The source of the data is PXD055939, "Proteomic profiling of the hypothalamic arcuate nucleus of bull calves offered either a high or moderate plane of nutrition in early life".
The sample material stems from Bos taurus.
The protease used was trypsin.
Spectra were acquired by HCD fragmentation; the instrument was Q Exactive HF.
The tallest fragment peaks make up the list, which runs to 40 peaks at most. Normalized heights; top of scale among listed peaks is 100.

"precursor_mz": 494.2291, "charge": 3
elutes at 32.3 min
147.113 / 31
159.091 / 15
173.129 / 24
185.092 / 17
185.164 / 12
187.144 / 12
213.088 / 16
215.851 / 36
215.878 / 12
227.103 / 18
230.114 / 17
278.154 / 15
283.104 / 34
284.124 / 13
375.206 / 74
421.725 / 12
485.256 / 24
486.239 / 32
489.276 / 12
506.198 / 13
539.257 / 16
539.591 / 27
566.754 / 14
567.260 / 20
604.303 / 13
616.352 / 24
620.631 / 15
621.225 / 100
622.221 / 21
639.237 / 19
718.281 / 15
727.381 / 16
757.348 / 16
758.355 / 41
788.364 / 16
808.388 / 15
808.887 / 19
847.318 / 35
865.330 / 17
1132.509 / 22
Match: EDAHADPEIQPMK, fairly high, 90%
Modified residues: none
Chemical formula: C62H97N17O23S
Theoretical neutral mass: 1479.6664 Da
Intensity explained: 53%
Protein: Neuronal cell adhesion molecule (NRCAM, A0A3Q1M3L7)
Protein positions: 1095-1107
Taxon: Bos taurus
Ion assignments:
147.113 / 31 <y1>
159.091 / 15 <unassigned>
173.129 / 24 <unassigned>
185.092 / 17 <internal DP-CO>
185.164 / 12 <unassigned>
187.144 / 12 <unassigned>
213.088 / 16 <internal DP>
215.851 / 36 <unassigned>
215.878 / 12 <unassigned>
227.103 / 18 <internal PE>
230.114 / 17 <unassigned>
278.154 / 15 <y2>
283.104 / 34 <unassigned>
284.124 / 13 <internal ADP>
375.206 / 74 <y3>
421.725 / 12 <y7^2>
485.256 / 24 <y4-H2O>
486.239 / 32 <y4-NH3>
489.276 / 12 <unassigned>
506.198 / 13 <b5-H2O>
539.257 / 16 <unassigned>
539.591 / 27 <unassigned>
566.754 / 14 <unassigned>
567.260 / 20 <unassigned>
604.303 / 13 <unassigned>
616.352 / 24 <y5>
620.631 / 15 <unassigned>
621.225 / 100 <b6-H2O>
622.221 / 21 <unassigned>
639.237 / 19 <b6>
718.281 / 15 <b7-H2O>
727.381 / 16 <y6-H2O>
757.348 / 16 <unassigned>
758.355 / 41 <unassigned>
788.364 / 16 <unassigned>
808.388 / 15 <unassigned>
808.887 / 19 <unassigned>
847.318 / 35 <b8-H2O>
865.330 / 17 <b8>
1132.509 / 22 <unassigned>